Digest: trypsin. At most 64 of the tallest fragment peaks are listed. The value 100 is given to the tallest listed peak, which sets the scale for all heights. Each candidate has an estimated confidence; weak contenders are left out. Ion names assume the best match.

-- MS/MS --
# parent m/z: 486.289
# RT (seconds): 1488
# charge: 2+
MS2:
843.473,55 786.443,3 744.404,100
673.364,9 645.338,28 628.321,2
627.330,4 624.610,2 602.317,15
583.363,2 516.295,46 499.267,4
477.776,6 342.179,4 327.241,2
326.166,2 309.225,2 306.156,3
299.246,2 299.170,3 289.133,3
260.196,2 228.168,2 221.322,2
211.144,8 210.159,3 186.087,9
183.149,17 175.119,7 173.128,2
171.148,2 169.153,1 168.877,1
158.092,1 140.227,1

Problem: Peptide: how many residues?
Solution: 8 residues.

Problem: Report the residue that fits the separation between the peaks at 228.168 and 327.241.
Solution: The peaks are 99.073 apart, matching valine (V) with residue mass 99.068.

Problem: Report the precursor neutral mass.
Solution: Computed: 970.563 Da. Method: (m/z − 1.00728) × 2.

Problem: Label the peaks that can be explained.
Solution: 158.09 y1-NH3, 175.12 y1, 210.16 b2-H2O, 211.14 b2-NH3, 228.17 b2, 289.13 y2-NH3, 299.25 a3, 306.16 y2, 309.23 b3-H2O, 327.24 b3, 477.78 p-NH3 2+, 499.27 y4-NH3, 516.30 y4, 627.33 y5-H2O, 645.34 y5, 744.40 y6, 843.47 y7

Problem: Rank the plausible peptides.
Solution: KVVEPIMR - confident

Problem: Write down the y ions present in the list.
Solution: y1, y2, y4, y5, y6 and y7.

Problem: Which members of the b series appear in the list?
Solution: b2 and b3.

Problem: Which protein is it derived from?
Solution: Probable alpha,alpha-trehalose-phosphate synthase [UDP-forming] 10 (TPS10, O80738), residues 683 to 690; number of other genes with the same peptide: 3.